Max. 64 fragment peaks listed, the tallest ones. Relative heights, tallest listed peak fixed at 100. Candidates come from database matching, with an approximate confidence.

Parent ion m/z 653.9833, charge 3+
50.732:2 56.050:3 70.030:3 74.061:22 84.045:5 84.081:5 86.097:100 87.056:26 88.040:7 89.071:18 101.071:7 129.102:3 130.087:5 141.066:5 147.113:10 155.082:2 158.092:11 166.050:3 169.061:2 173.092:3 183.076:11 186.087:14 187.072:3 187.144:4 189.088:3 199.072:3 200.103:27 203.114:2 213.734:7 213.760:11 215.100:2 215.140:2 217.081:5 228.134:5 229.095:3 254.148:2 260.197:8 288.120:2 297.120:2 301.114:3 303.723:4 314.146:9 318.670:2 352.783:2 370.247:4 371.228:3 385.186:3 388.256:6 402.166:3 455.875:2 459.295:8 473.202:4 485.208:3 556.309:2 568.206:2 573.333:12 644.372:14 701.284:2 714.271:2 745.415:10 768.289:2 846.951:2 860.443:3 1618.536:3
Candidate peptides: {"AQNNGTDTLNADTANAQLK": "almost certain"}
Molecular formula: C78H130N26O33 | Calculated monoisotopic mass: 1958.9294 Da | Error: -0.7 ppm | Share of listed intensity explained: 81% | From protein: Exopolysaccharide export protein/domain GumC/Wzc1 (GumC) (R53137_KAKDMLNK_00104, A0ABN9YNG7) | Observed mass: 1958.928 Da
Fragment ions: 147.113 = y(1), 74.061 = y(1)++, 260.197 = y(2), 388.256 = y(3), 459.295 = y(4), 573.333 = y(5), 644.372 = y(6), 745.415 = y(7), 860.443 = y(8), 200.103 = b(2), 314.146 = b(3), 485.208 = b(5), 701.284 = b(7), 129.102 = y(1)-H2O, 130.087 = y(1)-NH3, 370.247 = y(3)-H2O, 371.228 = y(3)-NH3, 556.309 = y(5)-NH3, 183.076 = b(2)-NH3, 297.120 = b(3)-NH3, 155.082 = int TA-H2O, 158.092 = int NA-CO, 173.092 = int TA, 186.087 = int NA, 187.072 = int AD, 187.144 = int TL-CO, 189.088 = int TD-CO, 199.072 = int TD-H2O, 215.140 = int TL, 217.081 = int TD, 228.134 = int LN, 229.095 = int NN, 288.120 = int ADT, 301.114 = int NAD, 385.186 = int ANAQ, 84.045 = Q-NH3 immonium, 84.081 = K-NH3 immonium, 86.097 = L/I immonium, 87.056 = N immonium, 88.040 = D immonium, 101.071 = Q immonium

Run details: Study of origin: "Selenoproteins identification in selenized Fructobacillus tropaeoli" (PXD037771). The sample comes from Fructobacillus tropaeoli. Sample conditions: strain: CRL 2034; material: cell-free extract; medium: MRSf; time: 24 h growth; extract: size-exclusion chromatography selenium peak fraction, trypsin digest. Peptides were generated by digestion with trypsin. Instrument: Q Exactive HF, HCD.